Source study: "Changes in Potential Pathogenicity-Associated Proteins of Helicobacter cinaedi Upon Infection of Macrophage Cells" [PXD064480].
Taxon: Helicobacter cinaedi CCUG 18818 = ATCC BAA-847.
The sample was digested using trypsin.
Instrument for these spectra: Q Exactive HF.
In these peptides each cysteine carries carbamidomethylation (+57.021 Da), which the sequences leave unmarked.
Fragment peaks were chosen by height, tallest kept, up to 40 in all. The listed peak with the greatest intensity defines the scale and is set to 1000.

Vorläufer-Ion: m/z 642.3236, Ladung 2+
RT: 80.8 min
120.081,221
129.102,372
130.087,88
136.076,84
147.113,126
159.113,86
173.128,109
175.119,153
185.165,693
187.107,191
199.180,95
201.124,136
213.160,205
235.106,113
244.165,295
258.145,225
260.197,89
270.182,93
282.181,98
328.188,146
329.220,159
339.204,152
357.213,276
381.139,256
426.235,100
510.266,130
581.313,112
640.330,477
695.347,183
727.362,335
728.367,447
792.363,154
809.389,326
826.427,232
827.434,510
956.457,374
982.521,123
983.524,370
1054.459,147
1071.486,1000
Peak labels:
175.119  y1 +R
510.266  y4 +TFS
695.347  y6 +NA
809.389  y7 +N
956.457  y8 +F
1071.486  y9 +D
213.160  b2 +VI
328.188  b3 +D
792.363  y7-NH3
1054.459  y9-NH3
185.165  a2
235.106  int(FS)
120.081  immonium F
Peptide candidates: {"VIDFNNATFSR": "secure"}
Modifications: none | Chemical formula: C57H86N16O18 | Calculated monoisotopic mass: 1282.6306 Da | Share of listed intensity explained: 41% | Bond coverage: 6 of 10 | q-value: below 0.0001 | Measured neutral mass: 1282.633 Da | Order not shown by the fragments: V1-I2, N6-A7, T8-S10